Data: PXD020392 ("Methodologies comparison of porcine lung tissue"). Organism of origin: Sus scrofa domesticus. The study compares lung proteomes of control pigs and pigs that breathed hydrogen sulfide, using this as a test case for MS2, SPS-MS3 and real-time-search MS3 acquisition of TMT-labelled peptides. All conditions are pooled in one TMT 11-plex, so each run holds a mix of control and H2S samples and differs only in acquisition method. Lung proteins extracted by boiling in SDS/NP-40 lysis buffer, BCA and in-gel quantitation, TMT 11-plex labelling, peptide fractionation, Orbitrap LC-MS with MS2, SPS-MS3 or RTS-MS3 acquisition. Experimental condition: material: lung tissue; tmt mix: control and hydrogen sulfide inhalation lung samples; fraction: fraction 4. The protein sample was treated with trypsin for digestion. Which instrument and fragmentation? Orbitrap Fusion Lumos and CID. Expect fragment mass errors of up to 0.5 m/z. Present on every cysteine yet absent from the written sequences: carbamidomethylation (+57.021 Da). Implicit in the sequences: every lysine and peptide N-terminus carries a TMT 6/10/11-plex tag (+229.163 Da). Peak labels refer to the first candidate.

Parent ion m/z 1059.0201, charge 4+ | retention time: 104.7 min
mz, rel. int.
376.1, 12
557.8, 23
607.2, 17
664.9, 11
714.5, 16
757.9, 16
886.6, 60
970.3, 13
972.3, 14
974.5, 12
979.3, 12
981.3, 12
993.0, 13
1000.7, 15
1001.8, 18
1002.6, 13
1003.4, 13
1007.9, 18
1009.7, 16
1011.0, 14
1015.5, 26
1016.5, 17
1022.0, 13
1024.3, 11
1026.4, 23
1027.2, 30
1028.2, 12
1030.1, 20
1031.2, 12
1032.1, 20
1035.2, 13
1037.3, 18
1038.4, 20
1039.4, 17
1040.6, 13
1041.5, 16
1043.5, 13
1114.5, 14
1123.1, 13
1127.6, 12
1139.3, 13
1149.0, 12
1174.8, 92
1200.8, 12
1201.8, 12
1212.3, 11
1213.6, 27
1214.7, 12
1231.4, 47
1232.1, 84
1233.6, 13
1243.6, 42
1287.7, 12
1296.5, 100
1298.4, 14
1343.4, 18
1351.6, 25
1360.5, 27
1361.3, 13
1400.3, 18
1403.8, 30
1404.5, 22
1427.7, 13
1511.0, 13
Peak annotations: y20 2+ at 1174.8, y21 2+ +N at 1231.4, y22 2+ +E at 1296.5, y23 2+ +Q at 1360.5, y24 2+ +S at 1403.8, y26 2+ +DV at 1511.0, b7 at 1015.5, b8 +V at 1114.5, b9 +V at 1213.6, b11 +DV at 1427.7, b14 2+ +SQE at 886.6, b20 2+ at 1243.6, b7 13C at 1016.5, b9 13C at 1214.7
Best match: TPQVTCVVVDVSQENPEVQFSWYVDGVEVHTAQTR (probable)
PTMs: only the fixed ones
Formula: C183[13C]4H287N48[15N]O61S
Calculated monoisotopic mass: 4232.0687 Da
Share of listed intensity explained: 38%
Bonds covered: 9 of 34
Measured neutral mass: 4232.051 Da
Residues whose order the peaks leave open: T1-V7, D10-V11, P16-F20, S21-R35